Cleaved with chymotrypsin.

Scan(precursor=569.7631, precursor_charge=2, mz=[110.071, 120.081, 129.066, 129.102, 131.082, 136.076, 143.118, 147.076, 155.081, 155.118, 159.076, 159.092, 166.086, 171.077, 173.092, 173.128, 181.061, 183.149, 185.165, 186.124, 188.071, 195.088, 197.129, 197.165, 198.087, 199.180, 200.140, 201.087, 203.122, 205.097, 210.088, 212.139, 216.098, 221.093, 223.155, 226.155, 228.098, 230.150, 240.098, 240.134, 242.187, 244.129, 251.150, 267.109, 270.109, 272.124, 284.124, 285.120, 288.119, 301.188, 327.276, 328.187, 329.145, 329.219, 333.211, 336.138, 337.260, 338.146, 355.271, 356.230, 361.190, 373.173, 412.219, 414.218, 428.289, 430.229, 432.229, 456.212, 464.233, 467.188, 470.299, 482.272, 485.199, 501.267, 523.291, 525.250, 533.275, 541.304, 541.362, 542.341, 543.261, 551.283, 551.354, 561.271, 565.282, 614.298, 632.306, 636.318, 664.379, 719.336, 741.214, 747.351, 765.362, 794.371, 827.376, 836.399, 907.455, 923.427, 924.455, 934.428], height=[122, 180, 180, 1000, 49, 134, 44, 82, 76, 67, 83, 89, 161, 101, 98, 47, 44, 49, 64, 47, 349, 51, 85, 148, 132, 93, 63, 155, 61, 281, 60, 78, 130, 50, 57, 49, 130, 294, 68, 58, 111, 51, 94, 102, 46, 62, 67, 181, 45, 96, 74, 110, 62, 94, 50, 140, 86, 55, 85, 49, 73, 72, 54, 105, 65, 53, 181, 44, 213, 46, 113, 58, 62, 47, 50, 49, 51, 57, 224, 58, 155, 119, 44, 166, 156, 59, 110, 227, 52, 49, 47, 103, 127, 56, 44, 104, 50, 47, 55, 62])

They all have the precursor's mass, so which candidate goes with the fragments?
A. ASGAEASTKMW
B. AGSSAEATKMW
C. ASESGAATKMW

B

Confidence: very strong, 99%
Fragment annotation: 205.097 y1; 336.138 y2; 464.233 y3; 565.282 y4; 636.318 y5; 765.362 y6; 836.399 y7; 923.427 y8; 129.066 b2; 216.098 b3; 934.428 b10; 747.351 y6-H2O; 198.087 b3-H2O; 285.120 b4-H2O; 485.199 b6-H2O; 270.109 int SAE-H2O; 272.124 int AEA; 288.119 int SAE; 301.188 int ATK; 361.190 int TKM; 373.173 int AEAT; 430.229 int EATK; 432.229 int ATKM; 159.092 imm W